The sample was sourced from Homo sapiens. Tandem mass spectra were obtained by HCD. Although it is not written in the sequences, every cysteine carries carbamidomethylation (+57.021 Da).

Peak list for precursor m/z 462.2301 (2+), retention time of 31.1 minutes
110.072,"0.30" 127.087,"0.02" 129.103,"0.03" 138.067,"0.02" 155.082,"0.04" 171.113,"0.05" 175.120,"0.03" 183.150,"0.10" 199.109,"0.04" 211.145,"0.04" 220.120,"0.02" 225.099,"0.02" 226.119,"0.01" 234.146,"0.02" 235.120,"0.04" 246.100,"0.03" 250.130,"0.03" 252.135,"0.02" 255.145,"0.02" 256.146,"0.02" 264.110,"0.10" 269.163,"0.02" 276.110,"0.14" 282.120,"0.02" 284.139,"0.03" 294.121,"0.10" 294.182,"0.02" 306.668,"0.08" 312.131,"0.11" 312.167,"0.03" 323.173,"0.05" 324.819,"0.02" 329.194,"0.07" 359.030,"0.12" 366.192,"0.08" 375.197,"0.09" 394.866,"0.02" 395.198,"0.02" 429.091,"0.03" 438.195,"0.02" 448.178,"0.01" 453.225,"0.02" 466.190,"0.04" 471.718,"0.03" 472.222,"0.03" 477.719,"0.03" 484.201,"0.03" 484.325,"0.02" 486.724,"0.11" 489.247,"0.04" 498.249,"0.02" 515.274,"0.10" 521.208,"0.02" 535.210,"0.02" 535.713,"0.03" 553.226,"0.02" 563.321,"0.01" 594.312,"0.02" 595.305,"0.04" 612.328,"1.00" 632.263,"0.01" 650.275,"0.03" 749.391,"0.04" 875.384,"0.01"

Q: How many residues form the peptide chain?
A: Peptide length = 8 residues.

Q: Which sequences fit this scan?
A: SSHPWGPR 99%

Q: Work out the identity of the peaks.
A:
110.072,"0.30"[imm H] 127.087,"0.02"[int GP-CO] 129.103,"0.03"[n/a] 138.067,"0.02"[n/a] 155.082,"0.04"[int GP] 171.113,"0.05"[n/a] 175.120,"0.03"[y(1)] 183.150,"0.10"[n/a] 199.109,"0.04"[n/a] 211.145,"0.04"[n/a] 220.120,"0.02"[n/a] 225.099,"0.02"[int SH] 226.119,"0.01"[n/a] 234.146,"0.02"[n/a] 235.120,"0.04"[int HP] 246.100,"0.03"[n/a] 250.130,"0.03"[n/a] 252.135,"0.02"[n/a] 255.145,"0.02"[y(2)-NH3] 256.146,"0.02"[n/a] 264.110,"0.10"[n/a] 269.163,"0.02"[n/a] 276.110,"0.14"[n/a] 282.120,"0.02"[n/a] 284.139,"0.03"[a(3)] 294.121,"0.10"[b(3)-H2O] 294.182,"0.02"[n/a] 306.668,"0.08"[y(5) 2+] 312.131,"0.11"[b(3)] 312.167,"0.03"[y(3)-NH3] 323.173,"0.05"[n/a] 324.819,"0.02"[n/a] 329.194,"0.07"[y(3)] 359.030,"0.12"[n/a] 366.192,"0.08"[n/a] 375.197,"0.09"[y(6) 2+] 394.866,"0.02"[n/a] 395.198,"0.02"[n/a] 429.091,"0.03"[n/a] 438.195,"0.02"[n/a] 448.178,"0.01"[n/a] 453.225,"0.02"[precursor-H2O 2+] 466.190,"0.04"[n/a] 471.718,"0.03"[n/a] 472.222,"0.03"[n/a] 477.719,"0.03"[n/a] 484.201,"0.03"[n/a] 484.325,"0.02"[n/a] 486.724,"0.11"[n/a] 489.247,"0.04"[n/a] 498.249,"0.02"[y(4)-NH3] 515.274,"0.10"[y(4)] 521.208,"0.02"[n/a] 535.210,"0.02"[n/a] 535.713,"0.03"[n/a] 553.226,"0.02"[n/a] 563.321,"0.01"[n/a] 594.312,"0.02"[n/a] 595.305,"0.04"[y(5)-NH3] 612.328,"1.00"[y(5)] 632.263,"0.01"[n/a] 650.275,"0.03"[n/a] 749.391,"0.04"[y(6)] 875.384,"0.01"[n/a]

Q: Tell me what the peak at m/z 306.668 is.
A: The peak at m/z 306.668 is assigned to y(5) 2+, which represents the last 5 residues (PWGPR), charge 2+.

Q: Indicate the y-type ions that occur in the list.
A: y1, y3, y4, y5 and y6.

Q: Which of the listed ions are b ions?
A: b3.

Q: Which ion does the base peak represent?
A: What appears at m/z 612.328 is y(5), namely the last 5 residues (PWGPR), charge 1+.